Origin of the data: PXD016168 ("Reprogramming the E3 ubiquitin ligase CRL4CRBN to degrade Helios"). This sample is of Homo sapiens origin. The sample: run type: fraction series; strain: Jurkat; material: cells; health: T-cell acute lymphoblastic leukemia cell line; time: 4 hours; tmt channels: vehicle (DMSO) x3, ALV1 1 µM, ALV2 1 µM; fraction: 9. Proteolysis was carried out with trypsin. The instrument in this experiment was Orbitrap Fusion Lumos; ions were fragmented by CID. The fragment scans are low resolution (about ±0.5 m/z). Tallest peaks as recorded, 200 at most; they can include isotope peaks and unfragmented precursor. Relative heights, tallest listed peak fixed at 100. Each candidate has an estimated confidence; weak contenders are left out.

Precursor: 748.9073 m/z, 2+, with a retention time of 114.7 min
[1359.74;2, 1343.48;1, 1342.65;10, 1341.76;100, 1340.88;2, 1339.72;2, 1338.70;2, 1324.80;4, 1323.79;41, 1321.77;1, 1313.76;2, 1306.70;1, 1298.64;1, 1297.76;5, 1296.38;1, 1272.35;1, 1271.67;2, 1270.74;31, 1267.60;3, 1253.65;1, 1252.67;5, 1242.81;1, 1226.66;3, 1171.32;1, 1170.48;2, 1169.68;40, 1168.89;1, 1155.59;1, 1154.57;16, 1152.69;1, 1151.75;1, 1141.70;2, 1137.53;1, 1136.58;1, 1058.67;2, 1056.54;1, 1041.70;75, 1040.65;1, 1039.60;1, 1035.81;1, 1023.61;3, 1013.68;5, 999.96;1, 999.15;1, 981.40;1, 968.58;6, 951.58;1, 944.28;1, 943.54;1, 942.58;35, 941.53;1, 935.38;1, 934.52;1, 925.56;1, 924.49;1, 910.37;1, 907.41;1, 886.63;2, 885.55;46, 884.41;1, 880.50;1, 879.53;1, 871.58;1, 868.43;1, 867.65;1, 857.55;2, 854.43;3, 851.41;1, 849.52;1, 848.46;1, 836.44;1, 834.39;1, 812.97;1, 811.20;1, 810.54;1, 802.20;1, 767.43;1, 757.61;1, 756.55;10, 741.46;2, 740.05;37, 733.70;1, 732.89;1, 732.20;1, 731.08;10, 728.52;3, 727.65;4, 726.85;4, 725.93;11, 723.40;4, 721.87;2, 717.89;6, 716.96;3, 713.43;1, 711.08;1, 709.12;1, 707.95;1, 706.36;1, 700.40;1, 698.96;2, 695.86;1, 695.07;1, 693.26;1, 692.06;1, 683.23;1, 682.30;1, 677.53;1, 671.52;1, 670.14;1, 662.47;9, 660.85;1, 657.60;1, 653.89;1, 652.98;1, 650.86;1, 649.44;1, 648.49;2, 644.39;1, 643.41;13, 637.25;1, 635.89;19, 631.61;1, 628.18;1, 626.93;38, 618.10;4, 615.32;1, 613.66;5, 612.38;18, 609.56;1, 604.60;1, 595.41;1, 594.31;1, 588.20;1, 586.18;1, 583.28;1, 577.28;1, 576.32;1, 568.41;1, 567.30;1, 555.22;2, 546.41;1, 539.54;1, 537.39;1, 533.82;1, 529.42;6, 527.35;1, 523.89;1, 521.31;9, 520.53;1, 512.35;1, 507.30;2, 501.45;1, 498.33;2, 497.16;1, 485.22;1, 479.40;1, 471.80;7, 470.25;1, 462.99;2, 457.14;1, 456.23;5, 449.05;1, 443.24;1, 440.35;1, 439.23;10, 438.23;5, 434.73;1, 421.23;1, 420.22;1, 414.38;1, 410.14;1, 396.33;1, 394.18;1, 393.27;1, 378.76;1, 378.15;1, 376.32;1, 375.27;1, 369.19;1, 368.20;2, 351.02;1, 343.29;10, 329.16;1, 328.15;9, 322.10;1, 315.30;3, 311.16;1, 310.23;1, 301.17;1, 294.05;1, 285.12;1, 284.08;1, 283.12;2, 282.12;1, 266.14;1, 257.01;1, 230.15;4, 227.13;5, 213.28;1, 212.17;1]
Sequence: [TMT6plex]-IWNLEGVQTAH
Estimated confidence: very strong, 99%
Elemental formula: C65[13C]4H106N17[15N]O19 | Precursor mass error: +1.0 ppm | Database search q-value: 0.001 | Source protein: Nucleoporin Nup37 (NUP37, Q8NFH4) | Measured neutral mass: 1495.800 Da | Order taken from the database: none
Peak assignments:
- y2, 227.13
- a1, 315.30
- y3, 328.15
- b1, 343.29
- y4-H2O, 438.23
- y4-NH3, 439.23
- y4-NH3 isotope, 440.35
- y4, 456.23
- y4 isotope, 457.14
- b2, 529.42
- y6, 612.38
- b3, 643.41
- b3 isotope, 644.39
- y7-H2O, 723.40
- precursor-H2O 2+, 740.05
- y7, 741.46
- b4, 756.55
- b4 isotope, 757.61
- y8, 854.43
- b5, 885.55
- b5 isotope, 886.63
- b6, 942.58
- b6 isotope, 943.54
- y9, 968.58
- a7, 1013.68
- b7-H2O, 1023.61
- b7, 1041.70
- y10, 1154.57
- y10 isotope, 1155.59
- b8, 1169.68
- b8 isotope, 1170.48
- b9-H2O, 1252.67
- b9-H2O isotope, 1253.65
- b9, 1270.74
- b9 isotope, 1271.67
- a10, 1313.76
- b10-H2O, 1323.79
- b10, 1341.76
- b10 isotope, 1342.65